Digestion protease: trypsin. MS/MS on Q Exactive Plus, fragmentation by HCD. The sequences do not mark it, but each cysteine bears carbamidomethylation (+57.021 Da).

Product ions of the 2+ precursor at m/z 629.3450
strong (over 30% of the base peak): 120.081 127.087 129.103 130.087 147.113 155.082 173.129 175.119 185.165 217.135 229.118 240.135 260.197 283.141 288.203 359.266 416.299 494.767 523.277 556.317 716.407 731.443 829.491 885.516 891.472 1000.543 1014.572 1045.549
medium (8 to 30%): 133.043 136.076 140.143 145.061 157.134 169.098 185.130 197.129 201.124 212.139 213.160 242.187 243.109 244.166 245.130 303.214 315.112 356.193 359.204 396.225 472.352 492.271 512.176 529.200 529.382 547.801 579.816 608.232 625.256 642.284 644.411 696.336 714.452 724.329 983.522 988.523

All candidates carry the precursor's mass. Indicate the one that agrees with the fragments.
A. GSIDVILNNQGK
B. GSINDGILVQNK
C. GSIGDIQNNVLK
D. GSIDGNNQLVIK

D
Number of matched b and y ions: 4 for A, 4 for B, 5 for C and 8 for D.

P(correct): 0.99
Fragment ions:
147.113  y1
129.103  y1-H2O
1000.543  y9
260.197  y2
130.087  y1-NH3
240.135  b3-H2O
885.516  y8
359.266  y3
472.352  y4
145.061  b2
714.452  y6
983.522  y9-NH3
356.193  int. NQL
242.187  y2-H2O